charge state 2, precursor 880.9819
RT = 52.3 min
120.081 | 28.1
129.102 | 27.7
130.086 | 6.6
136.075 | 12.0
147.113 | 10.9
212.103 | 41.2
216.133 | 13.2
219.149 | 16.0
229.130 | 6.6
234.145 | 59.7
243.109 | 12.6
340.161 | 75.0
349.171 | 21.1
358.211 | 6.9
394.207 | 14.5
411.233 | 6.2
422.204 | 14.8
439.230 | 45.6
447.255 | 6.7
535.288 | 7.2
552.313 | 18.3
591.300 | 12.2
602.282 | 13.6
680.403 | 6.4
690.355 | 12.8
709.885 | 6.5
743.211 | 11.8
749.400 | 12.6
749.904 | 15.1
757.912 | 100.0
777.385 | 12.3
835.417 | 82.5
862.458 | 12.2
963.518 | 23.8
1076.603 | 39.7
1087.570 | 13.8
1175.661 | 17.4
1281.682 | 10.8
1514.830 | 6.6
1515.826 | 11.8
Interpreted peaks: 120.081 (imm(F)), 129.102 (y1-H2O), 130.086 (y1-NH3), 147.113 (y1), 212.103 (int(PN)), 216.133 (y2-H2O), 219.149 (a2), 229.130 (b2-H2O), 234.145 (y2), 243.109 (int(NQ)), 340.161 (int(PNQ)), 349.171 (y3), 358.211 (int(PFL)), 439.230 (int(PNQV)), 552.313 (int(PNQVL)), 591.300 (y5), 602.282 (int(PFLED)), 749.400 (y13-NH3²⁺), 749.904 (y13-NH3²⁺ isotope), 757.912 (y13²⁺), 835.417 (y7), 963.518 (y8), 1076.603 (y9), 1175.661 (y10), 1514.830 (y13), 1515.826 (y13 isotope)
Proposed peptides:
1. VFPNQVLKPFLEDSK: 0.99
Formula: C83H129N19O23
Calculated monoisotopic mass: 1759.9509 Da
Precursor error: -0.9 ppm
Backbone bonds with an ion: 9 of 14
From protein: Large ribosomal subunit protein uL10m (MRPL10, Q7Z7H8)
Protein's organism: Homo sapiens
Order taken from the database: V1-F2, P3-Q5, P9-F10, L11-E12

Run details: This sample is of Homo sapiens origin. Protease: trypsin. The fragmentation method was HCD.